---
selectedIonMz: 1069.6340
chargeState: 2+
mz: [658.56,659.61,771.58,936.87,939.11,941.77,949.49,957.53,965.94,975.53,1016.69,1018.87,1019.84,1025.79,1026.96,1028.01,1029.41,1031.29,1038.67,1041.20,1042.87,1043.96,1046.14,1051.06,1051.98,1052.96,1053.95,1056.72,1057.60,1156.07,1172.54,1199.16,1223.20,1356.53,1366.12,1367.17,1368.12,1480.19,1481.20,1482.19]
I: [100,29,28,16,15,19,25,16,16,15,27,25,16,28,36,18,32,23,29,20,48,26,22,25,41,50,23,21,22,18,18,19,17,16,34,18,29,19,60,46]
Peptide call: TLILAFNPLITGLIPSELGR (0.90)
Chemical formula: C100H168N24O27
Error: +1.1 ppm
Share of listed intensity explained: 47%
Bonds covered: 7 of 19
Measured neutral mass: 2137.253 Da
Assignments: 658.56 y6 | 1481.20 b14 | 1042.87 y10 | 1482.19 b14 iso1 | 1366.12 y13 | 659.61 b6 | 1368.12 b13 | 771.58 y7 | 1025.79 y10-NH3 | 1043.96 y10 iso1 | 941.77 y9 | 1480.19 y14 | 1367.17 y13 iso1 | 1156.07 y11 | 965.94 b9-H2O

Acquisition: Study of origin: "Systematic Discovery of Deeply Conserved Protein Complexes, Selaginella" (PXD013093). Species of origin: Selaginella moellendorffii. Sample details: run type: fraction series; material: green tissue; extract: native protein extract, size exclusion chromatography; fraction: SEC fraction 26. enzyme=trypsin. Run on Orbitrap Fusion Lumos. Low-resolution MS/MS; allow 0.5 m/z on fragment masses.